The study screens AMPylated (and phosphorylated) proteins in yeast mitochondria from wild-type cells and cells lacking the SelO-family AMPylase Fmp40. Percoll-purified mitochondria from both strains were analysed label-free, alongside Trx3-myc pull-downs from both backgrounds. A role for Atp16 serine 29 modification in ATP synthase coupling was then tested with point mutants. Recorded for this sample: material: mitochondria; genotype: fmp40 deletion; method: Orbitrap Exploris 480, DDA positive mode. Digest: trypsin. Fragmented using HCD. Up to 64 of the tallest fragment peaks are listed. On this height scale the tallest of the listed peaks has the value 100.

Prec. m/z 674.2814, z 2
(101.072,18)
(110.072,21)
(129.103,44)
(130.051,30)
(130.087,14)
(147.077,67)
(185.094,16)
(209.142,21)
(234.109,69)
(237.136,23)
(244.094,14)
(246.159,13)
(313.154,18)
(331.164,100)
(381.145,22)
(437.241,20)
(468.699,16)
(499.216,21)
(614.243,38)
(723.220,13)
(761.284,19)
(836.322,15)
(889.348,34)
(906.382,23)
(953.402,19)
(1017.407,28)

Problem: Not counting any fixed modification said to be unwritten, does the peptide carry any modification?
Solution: Yes, namely oxidation on M6.

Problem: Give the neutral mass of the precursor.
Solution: The expression (m/z − 1.00728) × 2 evaluates to 1346.548 Da.

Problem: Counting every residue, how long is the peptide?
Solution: Its length is 11 residues.

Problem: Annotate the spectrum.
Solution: y1+ +Q (147.077); y2+ +S (234.109); y3+ +P (331.164); b2+ +HV (237.136); b4+ +MM (499.216); b5+ +D (614.243); b6+ +M[+15.9949] (761.284); b6++ (381.145); b7+ +Q (889.348); b8+ +Q (1017.407); y1-NH3+ (130.051); y3-H2O+ (313.154); b8-CH4SO+ (953.402); a2+ (209.142); int PS (185.094); imm. Q (101.072); imm. H (110.072)

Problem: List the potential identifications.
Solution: HVMMDM[+15.9949]QQPSQ (confident, 99%)

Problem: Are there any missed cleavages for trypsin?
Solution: None present.

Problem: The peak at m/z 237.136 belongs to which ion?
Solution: The peak at m/z 237.136 is b2+: the first 2 residues (HV), charge 1+.

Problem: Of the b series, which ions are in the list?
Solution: b2, b4, b5, b6, b7 and b8.